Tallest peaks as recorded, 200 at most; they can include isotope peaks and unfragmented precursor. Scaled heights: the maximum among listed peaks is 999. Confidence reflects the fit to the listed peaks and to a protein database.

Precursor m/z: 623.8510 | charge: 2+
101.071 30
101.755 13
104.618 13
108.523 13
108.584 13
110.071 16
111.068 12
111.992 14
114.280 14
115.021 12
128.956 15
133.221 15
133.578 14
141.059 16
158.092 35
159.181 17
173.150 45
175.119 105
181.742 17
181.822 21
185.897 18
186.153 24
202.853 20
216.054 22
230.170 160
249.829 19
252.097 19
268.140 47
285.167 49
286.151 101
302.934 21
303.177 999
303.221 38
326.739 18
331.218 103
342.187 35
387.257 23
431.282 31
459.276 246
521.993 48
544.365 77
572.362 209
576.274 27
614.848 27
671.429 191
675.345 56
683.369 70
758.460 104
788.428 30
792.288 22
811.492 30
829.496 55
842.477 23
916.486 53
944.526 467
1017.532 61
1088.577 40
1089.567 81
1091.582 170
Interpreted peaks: 175.119 (y1 +R); 303.177 (y2 +Q); 576.274 (y5 +SAD); 675.345 (y6 +V); 788.428 (y7 +I); 916.486 (y8 +Q); 331.218 (b1 +(+229.16)-T); 459.276 (b2 +Q); 572.362 (b3 +I); 671.429 (b4 +V); 758.460 (b5 +S); 829.496 (b6 +A); 944.526 (b7 +D); 158.092 (y1-NH3); 285.167 (y2-H2O); 286.151 (y2-NH3); 811.492 (b6-H2O); 303.221 (a1); 431.282 (a2); 544.365 (a3); 614.848 (prec-H2O 2+); 101.071 (immonium Q); 230.170 (whole tag)
Top hit: (+229.16)-TQIVSADQR
P(correct): 0.99
Competing matches: none in contention
Chemical formula: C49[13C]4H92N15[15N]O18 | Backbone bonds with an ion: 8 of 8 | From protein: Unconventional myosin-Vb (MYO5B, A0A8P0T007) | Location: 1317-1325 | Measured neutral mass: 1245.687 Da

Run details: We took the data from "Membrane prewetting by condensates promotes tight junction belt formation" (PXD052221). Source organism: Canis lupus familiaris. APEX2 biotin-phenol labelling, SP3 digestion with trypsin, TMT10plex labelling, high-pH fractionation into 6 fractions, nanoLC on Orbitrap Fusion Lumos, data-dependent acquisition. Experimental condition: strain: MDCK-II. Proteolysis was carried out with trypsin. Mass spectrometer: Orbitrap Fusion Lumos.